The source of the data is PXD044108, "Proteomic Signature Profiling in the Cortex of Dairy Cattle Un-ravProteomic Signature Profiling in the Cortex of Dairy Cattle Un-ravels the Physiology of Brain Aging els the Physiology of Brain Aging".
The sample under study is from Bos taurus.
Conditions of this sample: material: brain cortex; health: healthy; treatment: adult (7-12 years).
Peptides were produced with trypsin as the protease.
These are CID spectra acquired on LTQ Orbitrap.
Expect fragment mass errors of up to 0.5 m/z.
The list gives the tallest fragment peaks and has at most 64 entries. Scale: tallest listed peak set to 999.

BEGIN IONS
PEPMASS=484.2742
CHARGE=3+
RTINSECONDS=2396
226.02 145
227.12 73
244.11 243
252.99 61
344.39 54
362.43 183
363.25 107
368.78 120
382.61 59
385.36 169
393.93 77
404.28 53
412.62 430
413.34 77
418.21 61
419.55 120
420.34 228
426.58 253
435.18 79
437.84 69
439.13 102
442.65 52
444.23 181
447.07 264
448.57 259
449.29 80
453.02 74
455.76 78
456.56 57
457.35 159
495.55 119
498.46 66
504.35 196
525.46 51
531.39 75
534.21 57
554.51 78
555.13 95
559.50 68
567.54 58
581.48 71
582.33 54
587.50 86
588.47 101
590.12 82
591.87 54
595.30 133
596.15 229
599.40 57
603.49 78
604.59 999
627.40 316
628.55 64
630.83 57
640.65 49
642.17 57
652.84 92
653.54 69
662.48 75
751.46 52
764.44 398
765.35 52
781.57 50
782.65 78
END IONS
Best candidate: IRDLEHKDTVPK, confident
Mods: none; Molecular formula: C63H107N19O20; Theoretical neutral mass: 1449.7940 Da; Matched intensity: 46%; Bonds covered: 9 of 11; Protein: Microtubule associated protein 1A (MAP1A, A0A3Q1M9Z4); Location: 1814-1825; Taxon: Bos taurus; Order not shown by the fragments: I1-D3
Explained peaks: 244.11 [y2+], 344.39 [y6++], 385.36 [b3+], 412.62 [y7++], 444.23 [y4+], 447.07 [b7++], 498.46 [b4+], 504.35 [b8++], 555.13 [b9++], 595.30 [b10-H2O++], 604.59 [b10++], 627.40 [b5+], 628.55 [b5+ iso1], 652.84 [b11++], 764.44 [b6+], 765.35 [b6+ iso1]